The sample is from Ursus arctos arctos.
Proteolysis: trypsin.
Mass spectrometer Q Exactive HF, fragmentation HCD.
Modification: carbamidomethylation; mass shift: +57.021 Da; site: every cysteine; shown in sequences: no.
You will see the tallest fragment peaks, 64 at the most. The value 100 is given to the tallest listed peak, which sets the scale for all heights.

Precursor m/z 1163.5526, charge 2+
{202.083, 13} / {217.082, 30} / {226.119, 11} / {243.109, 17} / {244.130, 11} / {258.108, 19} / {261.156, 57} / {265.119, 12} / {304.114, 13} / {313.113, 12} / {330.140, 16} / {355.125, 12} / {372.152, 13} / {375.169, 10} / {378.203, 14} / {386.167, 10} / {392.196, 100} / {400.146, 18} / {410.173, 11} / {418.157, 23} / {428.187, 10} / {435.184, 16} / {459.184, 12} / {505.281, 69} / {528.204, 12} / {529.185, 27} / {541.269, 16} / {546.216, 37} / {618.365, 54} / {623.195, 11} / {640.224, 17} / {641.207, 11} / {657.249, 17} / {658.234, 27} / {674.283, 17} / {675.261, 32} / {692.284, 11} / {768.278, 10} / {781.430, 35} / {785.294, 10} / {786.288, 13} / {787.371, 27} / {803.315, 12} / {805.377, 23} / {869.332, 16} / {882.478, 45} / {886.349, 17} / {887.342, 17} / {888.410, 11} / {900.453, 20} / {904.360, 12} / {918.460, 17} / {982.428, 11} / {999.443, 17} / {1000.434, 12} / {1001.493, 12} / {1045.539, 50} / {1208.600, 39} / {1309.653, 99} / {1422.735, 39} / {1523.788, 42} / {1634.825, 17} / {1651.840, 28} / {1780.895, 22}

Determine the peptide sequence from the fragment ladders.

The precursor has m/z 1163.5526 and charge 2+, which gives a neutral mass of 2325.091 Da.

Series: y; read from: C-terminus; start: water plus a proton (19.018):
y2 261.156: +242.138 = a gap consistent with E + L/I, or K + N
y3 392.196: +131.040 = M
y4 505.281: +113.085 = L/I
y5 618.365: +113.084 = L/I
y6 781.430: +163.065 = Y
y7 882.478: +101.048 = T
y8 1045.539: +163.061 = Y
y9 1208.600: +163.061 = Y
y10 1309.653: +101.053 = T
y11 1422.735: +113.082 = L/I
y12 1523.788: +101.053 = T
y13 1651.840: +128.052 = Q
y14 1780.895: +129.055 = E
Interval from the last y ion to the full peptide (MH+): 545.20 = a gap that this step does not resolve

The b ions, taken from the N-terminus, build up from a proton (1.007):
b2 217.082: +216.075 = a gap consistent with D + T, or E + S
b3 304.114: +87.032 = S
b4 418.157: +114.043 = N
b5 546.216: +128.059 = Q
b6 675.261: +129.045 = E
b7 803.315: +128.054 = Q
b8 904.360: +101.045 = T

These steps get as far as [216.075]SNQEQTLTYYTYLLM[242.138], leaving the gaps open. I and L are not distinguished.

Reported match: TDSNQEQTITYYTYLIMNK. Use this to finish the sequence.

Gap 216.075 -> TD (216.075)
Gap 242.138 -> NK (242.138)
Peptide mass: 2325.083 Da (calculated).

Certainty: firm
Marked peaks:
- internal-SN, 202.083
- b2+, 217.082
- internal-NQ, 243.109
- y2-NH3+, 244.130
- internal-QE, 258.108
- y2+, 261.156
- internal-TY, 265.119
- b3+, 304.114
- internal-SNQ, 330.140
- internal-NQE, 372.152
- y3-NH3+, 375.169
- internal-ITY, 378.203
- internal-QEQ, 386.167
- y3+, 392.196
- b4-H2O+, 400.146
- b4+, 418.157
- internal-SNQE, 459.184
- y4+, 505.281
- b5-H2O+, 528.204
- b5-NH3+, 529.185
- internal-ITYY, 541.269
- b5+, 546.216
- y5+, 618.365
- b6-H2O+, 657.249
- b6-NH3+, 658.234
- b6+, 675.261
- y6+, 781.430
- b7-NH3+, 786.288
- b7+, 803.315
- y7+, 882.478
- b8-H2O+, 886.349
- b8-NH3+, 887.342
- b8+, 904.360
- b9-H2O+, 999.443
- y8+, 1045.539
- y9+, 1208.600
- y10+, 1309.653
- y11+, 1422.735
- y12+, 1523.788
- y13-NH3+, 1634.825
- y13+, 1651.840
- y14+, 1780.895